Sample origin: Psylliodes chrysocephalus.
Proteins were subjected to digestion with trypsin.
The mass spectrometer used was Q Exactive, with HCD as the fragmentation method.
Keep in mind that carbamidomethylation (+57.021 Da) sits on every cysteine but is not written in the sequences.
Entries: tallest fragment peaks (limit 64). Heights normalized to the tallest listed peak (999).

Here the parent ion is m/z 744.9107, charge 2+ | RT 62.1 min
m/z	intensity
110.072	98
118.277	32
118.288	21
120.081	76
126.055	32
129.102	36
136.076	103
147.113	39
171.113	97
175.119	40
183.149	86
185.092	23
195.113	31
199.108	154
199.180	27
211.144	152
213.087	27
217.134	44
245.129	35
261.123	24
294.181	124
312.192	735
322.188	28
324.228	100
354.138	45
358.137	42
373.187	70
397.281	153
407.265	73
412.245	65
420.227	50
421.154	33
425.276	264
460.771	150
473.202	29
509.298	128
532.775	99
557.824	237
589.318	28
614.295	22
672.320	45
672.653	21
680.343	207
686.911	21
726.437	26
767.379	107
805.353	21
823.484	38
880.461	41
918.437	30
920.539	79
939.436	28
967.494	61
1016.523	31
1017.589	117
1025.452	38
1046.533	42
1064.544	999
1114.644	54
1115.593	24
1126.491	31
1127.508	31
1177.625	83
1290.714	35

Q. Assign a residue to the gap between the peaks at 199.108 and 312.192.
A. The gap amounts to 113.084; the matching residue is leucine or isoleucine (L/I) at residue mass 113.084.

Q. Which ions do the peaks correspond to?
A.
m/z 147.11: y1+
m/z 420.23: y3+
m/z 680.34: y5+
m/z 767.38: y6+
m/z 880.46: y7+
m/z 967.49: y8+
m/z 1064.54: y9+
m/z 532.78: y9++
m/z 1177.63: y10+
m/z 589.32: y10++
m/z 1290.71: y11+
m/z 199.11: b2+
m/z 312.19: b3+
m/z 425.28: b4+
m/z 129.10: y1-H2O+
m/z 1046.53: y9-H2O+
m/z 294.18: b3-H2O+
m/z 407.27: b4-H2O+
m/z 171.11: a2+
m/z 397.28: a4+
m/z 183.15: int PL-CO
m/z 185.09: int PS
m/z 211.14: int PL
m/z 261.12: int PY
m/z 324.23: int PLL
m/z 421.15: int PYC
m/z 136.08: immonium Y

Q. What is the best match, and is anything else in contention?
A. {"TPLLPSLSPYCLK": "99%"}

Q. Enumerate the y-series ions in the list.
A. y1, y3, y5, y6, y7, y8, y9, y10 and y11.

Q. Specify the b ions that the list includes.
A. b2, b3 and b4.

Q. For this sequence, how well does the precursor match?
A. Theory gives m/z 744.9102; the error is then +0.7 ppm.